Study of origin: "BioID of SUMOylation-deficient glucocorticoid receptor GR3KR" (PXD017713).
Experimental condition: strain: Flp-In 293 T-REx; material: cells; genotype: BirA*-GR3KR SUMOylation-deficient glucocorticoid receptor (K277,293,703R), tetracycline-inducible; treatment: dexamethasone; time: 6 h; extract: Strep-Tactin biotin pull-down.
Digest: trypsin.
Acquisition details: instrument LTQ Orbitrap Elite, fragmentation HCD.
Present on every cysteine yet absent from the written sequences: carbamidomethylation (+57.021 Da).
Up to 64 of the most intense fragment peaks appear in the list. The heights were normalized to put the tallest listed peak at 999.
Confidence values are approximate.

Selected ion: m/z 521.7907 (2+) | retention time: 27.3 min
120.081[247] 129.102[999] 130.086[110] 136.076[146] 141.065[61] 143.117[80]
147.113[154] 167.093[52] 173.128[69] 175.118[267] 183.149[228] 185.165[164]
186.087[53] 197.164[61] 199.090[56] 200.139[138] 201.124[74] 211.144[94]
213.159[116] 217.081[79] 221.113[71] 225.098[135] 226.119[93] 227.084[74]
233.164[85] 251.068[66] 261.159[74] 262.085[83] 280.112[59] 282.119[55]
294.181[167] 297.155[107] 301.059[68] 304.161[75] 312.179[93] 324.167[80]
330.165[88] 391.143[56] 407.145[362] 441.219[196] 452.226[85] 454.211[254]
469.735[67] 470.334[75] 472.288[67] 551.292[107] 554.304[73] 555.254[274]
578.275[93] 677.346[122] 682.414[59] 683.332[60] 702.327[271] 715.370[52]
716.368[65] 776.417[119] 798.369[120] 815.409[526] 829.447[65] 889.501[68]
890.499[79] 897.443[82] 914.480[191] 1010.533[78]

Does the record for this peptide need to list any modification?
The answer is no.

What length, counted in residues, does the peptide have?
8 residues.

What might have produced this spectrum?
KVLFTCFK [very strong]

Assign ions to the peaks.
- 120.081: immonium F
- 129.102: y1-H2O
- 130.086: y1-NH3
- 147.113: y1
- 211.144: b2-NH3
- 294.181: y2
- 454.211: y3
- 555.254: y4
- 702.327: y5
- 815.409: y6
- 914.480: y7

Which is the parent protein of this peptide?
DNA topoisomerase 2-alpha (TOP2A, P11388), residues 728 to 735; the same sequence is also encoded elsewhere (other genes: 1).

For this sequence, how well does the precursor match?
Calculation gives m/z 521.7913, hence an error of -1.2 ppm.

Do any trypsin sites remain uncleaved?
1 missed: after K1.

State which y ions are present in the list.
y1, y2, y3, y4, y5, y6 and y7.